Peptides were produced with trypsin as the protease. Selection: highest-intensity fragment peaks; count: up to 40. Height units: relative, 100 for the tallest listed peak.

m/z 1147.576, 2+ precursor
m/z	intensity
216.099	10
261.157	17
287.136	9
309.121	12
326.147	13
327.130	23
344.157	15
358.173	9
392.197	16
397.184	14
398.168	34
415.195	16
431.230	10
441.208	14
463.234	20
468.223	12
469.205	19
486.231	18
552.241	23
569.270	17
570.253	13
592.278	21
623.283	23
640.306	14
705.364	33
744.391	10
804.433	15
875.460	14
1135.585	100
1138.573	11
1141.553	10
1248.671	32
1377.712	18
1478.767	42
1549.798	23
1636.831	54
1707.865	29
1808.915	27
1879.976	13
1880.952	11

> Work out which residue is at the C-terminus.
K = lysine.

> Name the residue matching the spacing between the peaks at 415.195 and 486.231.
Delta = 71.036; match: alanine (A) (residue mass 71.037).

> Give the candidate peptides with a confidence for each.
QSQAATASATELPYAVLEAMGGK, 0.99

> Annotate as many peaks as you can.
216.099 b2 | 261.157 y3 | 287.136 int SQA | 326.147 b3-H2O | 327.130 b3-NH3 | 344.157 b3 | 358.173 int SQAA | 392.197 y4 | 397.184 b4-H2O | 398.168 b4-NH3 | 415.195 b4 | 431.230 int PYAV | 463.234 y5 | 468.223 b5-H2O | 469.205 b5-NH3 | 486.231 b5 | 569.270 b6-H2O | 570.253 b6-NH3 | 592.278 y6 | 640.306 b7-H2O | 705.364 y7 | 804.433 y8 | 875.460 y9 | 1135.585 y11 | 1138.573 prec-H2O 2+ | 1141.553 b12-H2O | 1248.671 y12 | 1377.712 y13 | 1478.767 y14 | 1549.798 y15 | 1636.831 y16 | 1707.865 y17 | 1808.915 y18

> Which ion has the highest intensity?
The identity of the m/z 1135.585 peak is y11: the last 11 residues (PYAVLEAMGGK), charge 1+.

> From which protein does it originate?
PTS glucose EIICBA component (ptsG_3, A0A162FEP7), residues 416 to 438 (other genes whose proteins hold it: 4).

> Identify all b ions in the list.
b2, b3, b4 and b5.

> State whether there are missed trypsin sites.
Zero.